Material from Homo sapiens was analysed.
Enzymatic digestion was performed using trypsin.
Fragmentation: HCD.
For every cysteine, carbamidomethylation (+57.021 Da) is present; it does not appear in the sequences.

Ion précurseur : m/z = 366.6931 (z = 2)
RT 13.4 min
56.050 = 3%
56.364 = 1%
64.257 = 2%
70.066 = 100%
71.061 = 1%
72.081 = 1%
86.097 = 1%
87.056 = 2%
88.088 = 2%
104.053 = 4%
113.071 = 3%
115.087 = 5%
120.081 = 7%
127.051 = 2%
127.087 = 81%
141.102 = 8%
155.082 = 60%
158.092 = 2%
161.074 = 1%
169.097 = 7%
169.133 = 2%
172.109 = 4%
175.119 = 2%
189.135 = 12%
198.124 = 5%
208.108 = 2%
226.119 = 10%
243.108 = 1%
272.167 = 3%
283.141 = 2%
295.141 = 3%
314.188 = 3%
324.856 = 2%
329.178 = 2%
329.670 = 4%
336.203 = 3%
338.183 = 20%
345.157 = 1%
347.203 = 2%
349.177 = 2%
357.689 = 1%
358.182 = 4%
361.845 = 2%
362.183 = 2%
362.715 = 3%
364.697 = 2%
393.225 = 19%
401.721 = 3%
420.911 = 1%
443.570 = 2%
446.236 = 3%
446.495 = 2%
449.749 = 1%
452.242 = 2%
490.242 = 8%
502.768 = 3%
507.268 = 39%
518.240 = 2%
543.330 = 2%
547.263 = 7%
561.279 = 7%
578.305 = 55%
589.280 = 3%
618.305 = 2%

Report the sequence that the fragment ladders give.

The neutral mass calculated from the precursor m/z 366.6931 and charge 2+ is 731.372 Da.

y-ion series, C-terminus onward, starting at 19.018 (water plus a proton):
y? 189.135: +170.117 = maybe A + V, or G + L/I; order not shown
y? 336.203: +147.068 = F
y? 393.225: +57.022 = G
y? 507.268: +114.043 = N
y? 578.305: +71.037 = A
Gap from the last y ion to MH+: 154.07 = maybe G + P; order not shown

From the N-terminus, the b series, with one proton (1.007) as its origin:
b2 155.082: +154.075 = maybe G + P; order not shown
b3 226.119: +71.037 = A

Result: (154.075 Da)ANGF(170.117 Da), incomplete where a mass is shown.

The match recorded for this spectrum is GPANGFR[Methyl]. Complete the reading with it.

GP weighs 154.074, for the gap of 154.075.
R[Methyl] weighs 170.117, for the gap of 170.117.
Its calculated mass is 731.371 Da, and the precursor gives 731.372.

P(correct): 0.99
Fragment assignments: 70.066 immonium P | 87.056 immonium N | 120.081 immonium F | 127.087 a2 | 141.102 PA-CO internal | 155.082 b2 | 169.097 PA internal | 172.109 y1-NH3 | 189.135 y1 | 198.124 a3 | 208.108 b3-H2O | 226.119 b3 | 243.108 ANG internal | 283.141 PAN internal | 329.670 y6-NH3++ | 336.203 y2 | 338.183 y6++ | 357.689 parent-H2O++ | 358.182 parent-NH3++ | 393.225 y3 | 490.242 y4-NH3 | 507.268 y4 | 561.279 y5-NH3 | 578.305 y5